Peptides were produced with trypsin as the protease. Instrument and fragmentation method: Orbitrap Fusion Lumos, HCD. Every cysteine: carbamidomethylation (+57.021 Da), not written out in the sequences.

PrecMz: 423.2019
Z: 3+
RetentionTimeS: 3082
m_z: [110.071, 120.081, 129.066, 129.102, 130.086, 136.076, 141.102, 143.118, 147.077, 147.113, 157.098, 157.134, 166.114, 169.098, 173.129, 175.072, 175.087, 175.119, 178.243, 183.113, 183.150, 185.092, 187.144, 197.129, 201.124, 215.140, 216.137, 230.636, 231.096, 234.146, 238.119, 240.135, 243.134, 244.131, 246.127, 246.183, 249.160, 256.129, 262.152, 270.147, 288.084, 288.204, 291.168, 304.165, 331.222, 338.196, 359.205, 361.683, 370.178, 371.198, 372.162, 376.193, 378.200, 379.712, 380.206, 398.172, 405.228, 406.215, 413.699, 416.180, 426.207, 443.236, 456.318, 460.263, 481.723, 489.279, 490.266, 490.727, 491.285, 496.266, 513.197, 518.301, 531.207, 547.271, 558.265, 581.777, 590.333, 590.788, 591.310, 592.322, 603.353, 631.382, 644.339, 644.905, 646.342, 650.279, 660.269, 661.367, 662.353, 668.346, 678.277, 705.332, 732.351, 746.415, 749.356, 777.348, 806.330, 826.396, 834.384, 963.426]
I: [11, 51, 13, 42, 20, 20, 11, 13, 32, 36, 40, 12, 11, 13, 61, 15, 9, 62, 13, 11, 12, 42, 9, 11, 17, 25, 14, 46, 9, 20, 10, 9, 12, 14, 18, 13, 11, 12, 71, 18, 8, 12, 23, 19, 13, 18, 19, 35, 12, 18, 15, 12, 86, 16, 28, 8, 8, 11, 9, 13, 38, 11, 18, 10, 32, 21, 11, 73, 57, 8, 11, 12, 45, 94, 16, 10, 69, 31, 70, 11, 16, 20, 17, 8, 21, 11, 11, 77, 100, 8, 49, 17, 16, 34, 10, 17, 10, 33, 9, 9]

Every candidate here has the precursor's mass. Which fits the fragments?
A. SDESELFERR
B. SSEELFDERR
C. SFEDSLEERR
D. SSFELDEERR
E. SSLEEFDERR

The answer is E. Matched b and y ions: 7 for A, 9 for B, 6 for C, 8 for D and 11 for E.

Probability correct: 0.99
Marked peaks: 120.081 (immonium F), 147.077 (a2), 166.114 (y2++), 175.072 (b2), 175.119 (y1), 230.636 (y3++), 270.147 (b3-H2O), 331.222 (y2), 361.683 (y5++), 426.207 (y6++), 443.236 (y3-NH3), 460.263 (y3), 481.723 (y7-H2O++), 490.727 (y7++), 547.271 (y8++), 558.265 (y4-NH3), 581.777 (y9-H2O++), 590.788 (y9++), 705.332 (y5-NH3), 834.384 (y6-NH3), 963.426 (y7-NH3)
Further peaks fit a co-eluting peptide: KDGDDFVISGSK [z=3] - 147.113 (y1), 234.146 (y2), 244.131 (b2), 291.168 (y3), 378.200 (y4), 416.180 (b4), 491.285 (y5), 531.207 (b5), 678.277 (b6), 777.348 (b7)